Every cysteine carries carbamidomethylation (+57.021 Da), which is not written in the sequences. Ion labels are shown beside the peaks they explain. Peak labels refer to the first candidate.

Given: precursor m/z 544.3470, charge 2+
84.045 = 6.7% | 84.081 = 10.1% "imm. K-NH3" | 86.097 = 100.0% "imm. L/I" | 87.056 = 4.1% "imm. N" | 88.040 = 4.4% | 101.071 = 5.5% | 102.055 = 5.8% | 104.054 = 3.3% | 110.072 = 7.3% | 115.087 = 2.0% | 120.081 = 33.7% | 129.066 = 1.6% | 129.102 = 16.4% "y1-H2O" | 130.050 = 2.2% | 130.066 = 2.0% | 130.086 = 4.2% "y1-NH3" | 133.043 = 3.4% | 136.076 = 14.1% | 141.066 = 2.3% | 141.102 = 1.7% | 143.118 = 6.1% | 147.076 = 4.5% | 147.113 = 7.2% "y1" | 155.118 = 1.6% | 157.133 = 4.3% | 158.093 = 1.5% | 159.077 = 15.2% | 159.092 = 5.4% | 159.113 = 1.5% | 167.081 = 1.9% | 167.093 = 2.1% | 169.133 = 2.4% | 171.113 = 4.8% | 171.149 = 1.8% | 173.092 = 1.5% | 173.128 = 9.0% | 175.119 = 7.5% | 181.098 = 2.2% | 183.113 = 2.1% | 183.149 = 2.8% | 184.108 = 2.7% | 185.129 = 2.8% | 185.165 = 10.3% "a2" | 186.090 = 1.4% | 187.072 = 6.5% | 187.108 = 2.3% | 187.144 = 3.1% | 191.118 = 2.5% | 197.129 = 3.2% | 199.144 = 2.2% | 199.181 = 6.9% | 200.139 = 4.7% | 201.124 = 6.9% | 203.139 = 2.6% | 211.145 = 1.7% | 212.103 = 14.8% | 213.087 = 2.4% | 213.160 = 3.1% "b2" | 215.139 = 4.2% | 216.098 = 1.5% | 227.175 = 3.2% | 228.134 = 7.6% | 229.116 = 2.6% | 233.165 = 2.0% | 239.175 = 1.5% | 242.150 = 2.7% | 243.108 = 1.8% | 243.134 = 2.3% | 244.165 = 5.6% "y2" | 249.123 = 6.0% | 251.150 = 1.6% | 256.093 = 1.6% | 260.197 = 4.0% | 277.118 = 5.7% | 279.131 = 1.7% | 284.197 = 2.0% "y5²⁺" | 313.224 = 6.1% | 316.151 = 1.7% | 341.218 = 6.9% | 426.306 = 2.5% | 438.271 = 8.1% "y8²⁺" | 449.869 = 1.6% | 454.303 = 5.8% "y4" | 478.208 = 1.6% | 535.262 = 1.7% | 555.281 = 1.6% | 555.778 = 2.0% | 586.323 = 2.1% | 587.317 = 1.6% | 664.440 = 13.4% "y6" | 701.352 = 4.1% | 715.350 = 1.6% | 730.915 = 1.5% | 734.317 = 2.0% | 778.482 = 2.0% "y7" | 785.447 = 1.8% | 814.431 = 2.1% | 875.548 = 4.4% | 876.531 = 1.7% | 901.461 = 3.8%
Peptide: VLPNPLPLPK (prob. 0.95)
Explained intensity: 36%; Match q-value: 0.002; Protein: Queuine tRNA-ribosyltransferase (GL50803_006531, A8BE13); Position in protein: 116-125; Neutral mass: 1086.679 Da; Cleavage: one end was not made by the enzyme

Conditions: The sample analysed here came from Giardia lamblia ATCC 50803. Recorded for this sample: material: trophozoite cells; medium: TYI-S-33; strain: WB-C6; genotype: parental, metronidazole sensitive. Proteins were digested with trypsin. Which instrument and fragmentation? Q Exactive Plus and HCD.